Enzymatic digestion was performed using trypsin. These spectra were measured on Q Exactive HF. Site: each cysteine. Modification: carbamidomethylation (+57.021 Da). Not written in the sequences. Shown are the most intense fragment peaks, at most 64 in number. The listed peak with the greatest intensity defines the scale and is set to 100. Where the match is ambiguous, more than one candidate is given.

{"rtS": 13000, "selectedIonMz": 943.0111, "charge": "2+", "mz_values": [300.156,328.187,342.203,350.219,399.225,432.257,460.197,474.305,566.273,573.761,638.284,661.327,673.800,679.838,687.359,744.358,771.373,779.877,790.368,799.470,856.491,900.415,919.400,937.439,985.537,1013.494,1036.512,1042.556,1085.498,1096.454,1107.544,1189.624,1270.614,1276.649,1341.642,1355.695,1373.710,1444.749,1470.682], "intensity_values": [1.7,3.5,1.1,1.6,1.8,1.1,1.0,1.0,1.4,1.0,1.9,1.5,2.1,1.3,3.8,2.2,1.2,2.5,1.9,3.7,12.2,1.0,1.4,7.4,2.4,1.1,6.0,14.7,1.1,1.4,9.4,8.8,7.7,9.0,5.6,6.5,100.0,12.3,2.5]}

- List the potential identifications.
  1) VLDLAPSFGEGPVEIVSR 0.99

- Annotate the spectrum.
  - y13, 1373.710
- y10, 1042.556
- y14, 1444.749
- y8, 856.491
- y12, 1276.649
- y11, 1189.624
- y13-H2O, 1355.695
- y13^2+, 687.359
- y7, 799.470
- b3, 328.187
- y9, 985.537
- int. DLA, 300.156
- int. LDL, 342.203
- y4, 474.305